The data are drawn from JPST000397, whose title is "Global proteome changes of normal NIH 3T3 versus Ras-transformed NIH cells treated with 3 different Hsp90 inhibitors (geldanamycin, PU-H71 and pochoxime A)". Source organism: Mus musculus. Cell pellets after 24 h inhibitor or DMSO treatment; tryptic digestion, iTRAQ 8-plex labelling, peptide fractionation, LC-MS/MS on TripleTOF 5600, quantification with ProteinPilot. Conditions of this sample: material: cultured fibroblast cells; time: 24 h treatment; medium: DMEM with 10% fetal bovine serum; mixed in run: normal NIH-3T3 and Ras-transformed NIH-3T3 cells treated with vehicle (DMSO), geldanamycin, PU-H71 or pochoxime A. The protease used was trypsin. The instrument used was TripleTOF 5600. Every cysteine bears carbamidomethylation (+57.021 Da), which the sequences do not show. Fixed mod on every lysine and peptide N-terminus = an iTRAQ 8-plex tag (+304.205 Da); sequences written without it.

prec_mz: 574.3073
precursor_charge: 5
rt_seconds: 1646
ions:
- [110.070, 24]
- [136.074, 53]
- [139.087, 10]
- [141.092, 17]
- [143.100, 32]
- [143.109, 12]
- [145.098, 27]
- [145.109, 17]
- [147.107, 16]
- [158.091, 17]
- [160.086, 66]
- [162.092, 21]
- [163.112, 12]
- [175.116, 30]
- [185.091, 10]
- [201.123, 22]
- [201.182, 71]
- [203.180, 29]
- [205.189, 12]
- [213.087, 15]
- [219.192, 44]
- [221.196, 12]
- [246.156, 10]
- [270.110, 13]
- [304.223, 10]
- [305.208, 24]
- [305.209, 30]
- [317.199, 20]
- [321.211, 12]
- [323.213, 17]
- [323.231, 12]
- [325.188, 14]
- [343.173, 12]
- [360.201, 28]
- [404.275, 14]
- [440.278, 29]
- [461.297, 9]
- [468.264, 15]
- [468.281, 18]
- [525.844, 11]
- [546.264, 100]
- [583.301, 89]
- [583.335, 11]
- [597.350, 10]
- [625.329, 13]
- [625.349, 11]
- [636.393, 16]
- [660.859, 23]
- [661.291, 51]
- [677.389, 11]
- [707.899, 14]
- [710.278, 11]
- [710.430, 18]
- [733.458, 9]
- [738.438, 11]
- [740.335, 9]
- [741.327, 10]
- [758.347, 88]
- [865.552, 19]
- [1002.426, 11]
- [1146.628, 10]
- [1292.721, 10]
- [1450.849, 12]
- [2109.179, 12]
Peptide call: YDLSGRPLNIKEDPDGENAR, probability 0.99
Mass error: -1.2 ppm
Cleavages seen: 10 of 19
Species: Mus musculus
Observed mass: 2866.500 Da
Residues whose order the peaks leave open: L3-N9, I10-K11, E12-D13, G16-E17
Fragment matches: {"imm(Y)": 136.074, "y1-NH3+": 158.091, "y1+": 175.116, "DP-CO internal": 185.091, "LS internal": 201.123, "DP internal": 213.087, "y2+": 246.156, "PDG internal": 270.110, "PLN internal": 325.188, "y3-NH3+": 343.173, "y3+": 360.201, "a1+": 440.278, "b1+": 468.281, "y5+": 546.264, "b2+": 583.301, "b9++": 660.859, "y6+": 661.291, "y7-H2O+": 740.335, "y7-NH3+": 741.327, "y7+": 758.347, "y9+": 1002.426}